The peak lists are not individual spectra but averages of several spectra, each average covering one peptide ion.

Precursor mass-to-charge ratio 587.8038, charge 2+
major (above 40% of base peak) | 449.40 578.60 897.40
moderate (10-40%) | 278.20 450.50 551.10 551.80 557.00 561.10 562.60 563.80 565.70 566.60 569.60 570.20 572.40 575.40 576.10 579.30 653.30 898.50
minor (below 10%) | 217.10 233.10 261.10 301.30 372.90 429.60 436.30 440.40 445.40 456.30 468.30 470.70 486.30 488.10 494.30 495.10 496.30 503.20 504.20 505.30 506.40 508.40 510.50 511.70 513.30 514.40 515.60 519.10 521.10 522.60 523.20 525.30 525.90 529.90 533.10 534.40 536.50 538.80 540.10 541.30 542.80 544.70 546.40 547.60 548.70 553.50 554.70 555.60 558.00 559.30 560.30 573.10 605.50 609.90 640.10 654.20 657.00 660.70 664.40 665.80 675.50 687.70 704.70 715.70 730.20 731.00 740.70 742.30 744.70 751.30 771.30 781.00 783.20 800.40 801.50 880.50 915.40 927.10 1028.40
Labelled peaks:
* 261.10 = b2-NH3+
* 278.20 = b2+
* 449.40 = y8++
* 504.20 = b4-H2O+
* 506.40 = y9++
* 575.40 = b5-H2O+
* 576.10 = b5-NH3+
* 578.60 = p-H2O++
* 653.30 = y6+
* 654.20 = y6+ isotope
* 730.20 = b6+
* 800.40 = y7+
* 897.40 = y8+
* 898.50 = y8+ isotope
* 915.40 = b8+
* 1028.40 = b9+
Call: YNPFAHANLK
Confidence: 0.99
Mods: none
Monoisotopic mass: 1173.5931 Da
Order not shown by the fragments: A5-H6, A7-N8

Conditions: The sample analysed here came from Schizosaccharomyces pombe. Dissociation method: CID. Fragments were measured at unit resolution, so match them within 0.5 m/z.